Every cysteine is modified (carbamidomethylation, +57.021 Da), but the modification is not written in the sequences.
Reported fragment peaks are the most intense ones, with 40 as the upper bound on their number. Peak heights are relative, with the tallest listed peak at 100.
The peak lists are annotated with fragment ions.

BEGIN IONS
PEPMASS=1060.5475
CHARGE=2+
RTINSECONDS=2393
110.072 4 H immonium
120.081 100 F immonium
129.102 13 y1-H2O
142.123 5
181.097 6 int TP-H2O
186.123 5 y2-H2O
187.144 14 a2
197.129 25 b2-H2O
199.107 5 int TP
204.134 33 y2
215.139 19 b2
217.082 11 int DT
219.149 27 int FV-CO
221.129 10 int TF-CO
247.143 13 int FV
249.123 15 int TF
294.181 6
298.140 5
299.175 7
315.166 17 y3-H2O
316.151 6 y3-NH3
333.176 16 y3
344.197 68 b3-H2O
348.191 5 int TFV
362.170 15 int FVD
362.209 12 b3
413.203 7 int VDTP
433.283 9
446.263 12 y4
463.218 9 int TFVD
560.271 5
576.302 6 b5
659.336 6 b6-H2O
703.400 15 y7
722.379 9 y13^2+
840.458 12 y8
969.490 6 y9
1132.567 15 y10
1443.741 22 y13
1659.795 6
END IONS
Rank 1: LTFVDTPTIYEHGSIIEGK
Conf.: 0.99
Other contenders: nothing close
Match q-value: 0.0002
From protein: Alpha-2-macroglobulin isoform X1 (LOC106612536, A0ABM3FAW8)
Location: 359-377
Species: Salmo salar

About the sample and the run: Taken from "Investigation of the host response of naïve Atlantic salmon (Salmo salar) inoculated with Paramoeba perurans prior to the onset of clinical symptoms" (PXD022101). Organism of origin: Salmo salar. Sample details: material: blood serum. The peptides come from proteins digested with trypsin. The fragmentation method was HCD, and the measurements were made on Q Exactive.